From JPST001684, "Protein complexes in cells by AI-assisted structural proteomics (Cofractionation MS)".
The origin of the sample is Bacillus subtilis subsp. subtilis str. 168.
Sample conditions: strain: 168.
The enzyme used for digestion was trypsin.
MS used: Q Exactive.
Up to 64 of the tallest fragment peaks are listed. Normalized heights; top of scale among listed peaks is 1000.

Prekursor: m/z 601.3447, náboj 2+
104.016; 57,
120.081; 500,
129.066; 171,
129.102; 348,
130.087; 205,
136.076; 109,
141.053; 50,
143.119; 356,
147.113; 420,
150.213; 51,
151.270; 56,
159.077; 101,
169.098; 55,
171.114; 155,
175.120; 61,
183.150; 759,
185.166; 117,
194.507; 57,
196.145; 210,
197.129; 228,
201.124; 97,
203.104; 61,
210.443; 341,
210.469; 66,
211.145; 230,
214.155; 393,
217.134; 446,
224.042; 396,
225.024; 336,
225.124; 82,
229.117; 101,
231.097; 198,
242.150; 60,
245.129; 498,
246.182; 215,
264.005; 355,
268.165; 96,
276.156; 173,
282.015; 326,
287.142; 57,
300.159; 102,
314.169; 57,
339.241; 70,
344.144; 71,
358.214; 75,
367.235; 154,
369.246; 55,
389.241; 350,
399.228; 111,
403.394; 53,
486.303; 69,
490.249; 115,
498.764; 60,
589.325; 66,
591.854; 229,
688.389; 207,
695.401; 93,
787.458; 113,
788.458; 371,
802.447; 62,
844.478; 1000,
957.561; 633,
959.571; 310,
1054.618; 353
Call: FPIGVVVDEVK - 0.99
Mods: none
Chemical formula: C57H92N12O16
Share of listed intensity explained: 41%
Source protein: Uncharacterized phosphotransferase YvkC (yvkC, O34796)
Taxon: Bacillus subtilis
Residues the ladder does not order: D8-E9
Peak identities:
844.478,y_8
957.561,y_9
120.081,imm F
245.129,b_2
217.134,a_2
147.113,y_1
1054.618,y_10
129.102,y_1-H2O
246.182,y_2
688.389,y_6
130.087,y_1-NH3
367.235,int PIGV
490.249,y_4
787.458,y_7
268.165,int PIG
358.214,b_3
344.144,int VDE
589.325,y_5